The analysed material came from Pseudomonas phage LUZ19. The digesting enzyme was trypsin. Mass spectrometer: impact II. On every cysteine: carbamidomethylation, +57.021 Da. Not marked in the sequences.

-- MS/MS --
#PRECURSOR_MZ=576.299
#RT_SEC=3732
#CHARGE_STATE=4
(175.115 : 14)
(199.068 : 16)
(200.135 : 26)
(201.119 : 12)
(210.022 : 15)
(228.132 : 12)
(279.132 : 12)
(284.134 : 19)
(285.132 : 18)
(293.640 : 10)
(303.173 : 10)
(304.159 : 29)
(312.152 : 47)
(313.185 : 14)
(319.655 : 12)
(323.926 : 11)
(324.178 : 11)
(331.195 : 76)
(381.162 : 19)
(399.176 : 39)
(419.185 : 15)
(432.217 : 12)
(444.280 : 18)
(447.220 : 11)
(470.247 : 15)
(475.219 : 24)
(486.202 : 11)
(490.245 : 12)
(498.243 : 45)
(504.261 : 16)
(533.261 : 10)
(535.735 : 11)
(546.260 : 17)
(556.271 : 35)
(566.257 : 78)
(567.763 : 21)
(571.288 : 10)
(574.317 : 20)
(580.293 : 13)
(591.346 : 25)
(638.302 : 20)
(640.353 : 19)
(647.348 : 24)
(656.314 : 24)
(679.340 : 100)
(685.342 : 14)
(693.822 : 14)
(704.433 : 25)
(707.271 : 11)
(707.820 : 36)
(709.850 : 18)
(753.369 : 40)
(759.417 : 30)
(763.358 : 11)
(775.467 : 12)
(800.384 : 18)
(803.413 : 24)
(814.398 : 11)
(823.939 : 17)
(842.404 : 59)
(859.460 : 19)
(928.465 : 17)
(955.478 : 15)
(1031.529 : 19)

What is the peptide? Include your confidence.
HFNVSAEESERQIALFLPSK
Estimated confidence: very high

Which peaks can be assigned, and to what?
b5-H2O++ 284.134
b2 285.132
y3-H2O 313.185
b6-H2O++ 319.655
y3 331.195
b3-H2O 381.162
b3 399.176
y4 444.280
a4 470.247
b4 498.243
b15+++ 571.288
y5-NH3 574.317
y5 591.346
b6-H2O 638.302
b6 656.314
y6 704.433
b12++ 707.820
y13++ 759.417
y7 775.467
y14++ 823.939
y15++ 859.460